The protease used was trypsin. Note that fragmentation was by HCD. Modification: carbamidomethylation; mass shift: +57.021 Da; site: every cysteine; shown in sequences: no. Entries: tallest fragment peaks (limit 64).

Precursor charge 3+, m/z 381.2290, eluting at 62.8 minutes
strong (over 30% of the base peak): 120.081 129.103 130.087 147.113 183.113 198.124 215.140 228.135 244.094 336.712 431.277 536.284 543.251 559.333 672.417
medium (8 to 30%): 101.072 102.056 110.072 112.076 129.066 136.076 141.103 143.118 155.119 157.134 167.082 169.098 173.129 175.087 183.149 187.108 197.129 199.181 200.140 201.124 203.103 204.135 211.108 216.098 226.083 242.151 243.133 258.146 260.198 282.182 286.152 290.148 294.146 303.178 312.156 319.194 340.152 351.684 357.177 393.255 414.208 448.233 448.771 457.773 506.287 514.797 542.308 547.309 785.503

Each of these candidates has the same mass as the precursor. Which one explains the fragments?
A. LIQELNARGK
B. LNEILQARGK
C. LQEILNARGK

Which one? B, LNEILQARGK.

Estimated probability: 0.99
Explained peaks:
101.072,imm. Q
102.056,imm. E
129.103,y1-H2O+
130.087,y1-NH3+
147.113,y1+
187.108,y2-NH3+
200.140,a2+
204.135,y2+
211.108,b2-NH3+
215.140,internal-EI-CO
216.098,internal-NE-CO
226.083,internal-NE-H2O
228.135,b2+
242.151,internal-LQ
243.133,internal-EI
244.094,internal-NE
336.712,y6++
340.152,b3-NH3+
357.177,b3+
393.255,y7++
431.277,y4+
448.771,y8-H2O++
457.773,y8++
506.287,y9-NH3++
514.797,y9++
542.308,y5-NH3+
559.333,y5+
672.417,y6+
785.503,y7+